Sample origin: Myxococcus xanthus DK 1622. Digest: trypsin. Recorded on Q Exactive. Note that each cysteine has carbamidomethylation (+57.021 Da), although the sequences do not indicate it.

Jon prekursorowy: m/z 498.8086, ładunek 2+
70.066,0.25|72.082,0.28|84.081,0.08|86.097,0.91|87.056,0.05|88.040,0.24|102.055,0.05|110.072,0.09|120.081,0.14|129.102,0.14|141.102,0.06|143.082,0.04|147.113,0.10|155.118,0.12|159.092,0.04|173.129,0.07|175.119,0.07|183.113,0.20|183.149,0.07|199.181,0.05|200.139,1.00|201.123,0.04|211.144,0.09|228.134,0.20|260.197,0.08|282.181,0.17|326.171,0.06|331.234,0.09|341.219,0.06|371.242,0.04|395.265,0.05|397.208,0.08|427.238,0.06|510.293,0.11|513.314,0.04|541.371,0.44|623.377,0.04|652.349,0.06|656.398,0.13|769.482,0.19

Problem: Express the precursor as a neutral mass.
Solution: The value is 995.603 Da, the product of (m/z − 1.00728) and 2.

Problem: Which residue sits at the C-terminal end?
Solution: Lysine, K.

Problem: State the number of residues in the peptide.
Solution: 9 amino acid residues.

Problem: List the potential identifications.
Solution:
  NLLDPLALK, probability 99%

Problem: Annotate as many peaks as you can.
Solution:
m/z 70.066: immonium P
m/z 84.081: immonium K-NH3
m/z 86.097: immonium L/I
m/z 87.056: a1+
m/z 88.040: immonium D
m/z 129.102: y1-H2O+
m/z 147.113: y1+
m/z 183.149: internal PL-CO
m/z 200.139: a2+
m/z 211.144: internal PL
m/z 228.134: b2+
m/z 260.197: y2+
m/z 282.181: internal PLA
m/z 326.171: internal LDP
m/z 331.234: y3+
m/z 341.219: b3+
m/z 395.265: internal PLAL
m/z 397.208: internal DPLA
m/z 541.371: y5+
m/z 656.398: y6+
m/z 769.482: y7+